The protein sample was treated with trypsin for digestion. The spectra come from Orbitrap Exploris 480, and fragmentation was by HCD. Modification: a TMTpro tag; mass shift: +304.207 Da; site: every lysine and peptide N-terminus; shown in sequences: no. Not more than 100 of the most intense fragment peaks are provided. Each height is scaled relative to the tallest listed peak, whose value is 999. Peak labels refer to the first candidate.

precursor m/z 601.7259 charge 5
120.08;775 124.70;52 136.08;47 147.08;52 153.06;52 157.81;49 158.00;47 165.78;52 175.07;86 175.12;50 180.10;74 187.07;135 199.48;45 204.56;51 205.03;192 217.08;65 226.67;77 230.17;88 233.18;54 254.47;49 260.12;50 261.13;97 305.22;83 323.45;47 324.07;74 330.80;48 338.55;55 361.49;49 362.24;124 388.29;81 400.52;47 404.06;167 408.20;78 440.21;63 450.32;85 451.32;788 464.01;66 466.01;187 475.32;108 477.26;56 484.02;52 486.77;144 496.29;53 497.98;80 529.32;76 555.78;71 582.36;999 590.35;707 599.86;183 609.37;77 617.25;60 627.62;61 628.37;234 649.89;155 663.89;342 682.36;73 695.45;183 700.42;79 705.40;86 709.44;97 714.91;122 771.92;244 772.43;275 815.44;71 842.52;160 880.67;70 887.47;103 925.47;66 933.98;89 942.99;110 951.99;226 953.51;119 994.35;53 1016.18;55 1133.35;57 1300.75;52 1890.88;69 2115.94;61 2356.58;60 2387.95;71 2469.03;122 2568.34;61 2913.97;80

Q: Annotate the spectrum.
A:
- y1 +K, 451.32
- y2 +M, 582.36
- y3 +L, 695.45
- y4 +F, 842.52
- b1 +G, 362.24
- b2 +L, 475.32
- b3 +D, 590.35
- b6^2 +PER, 486.77
- b8^2 +II, 599.86
- b9^2 +G, 628.37
- b10^2 +A, 663.89
- b12^2 +TD, 771.92
- b13^2 +S, 815.44
- b15^2 +SG, 887.47
- b16^2 +E, 951.99
- b11-H2O^2, 705.40
- b16-H2O^2, 942.99
- int. SS-CO, 147.08
- int. SS, 175.07
- int. GE, 187.07
- int. TD, 217.08
- int. LM[Oxidation], 261.13
- int. LM[Oxidation]F, 408.20
- int. PERI, 496.29
- int. PERII, 609.37
- imm. F, 120.08
- tag ion, 305.22
- b12^2 iso1, 772.43

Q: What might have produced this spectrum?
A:
1) GLDPERIIGATDSSGELM[Oxidation]FLMK (confidence 0.99)

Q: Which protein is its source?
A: Chromobox protein homolog 3 (CBX3, Q13185), residues 120 to 141.

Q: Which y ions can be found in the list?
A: y1, y2, y3 and y4.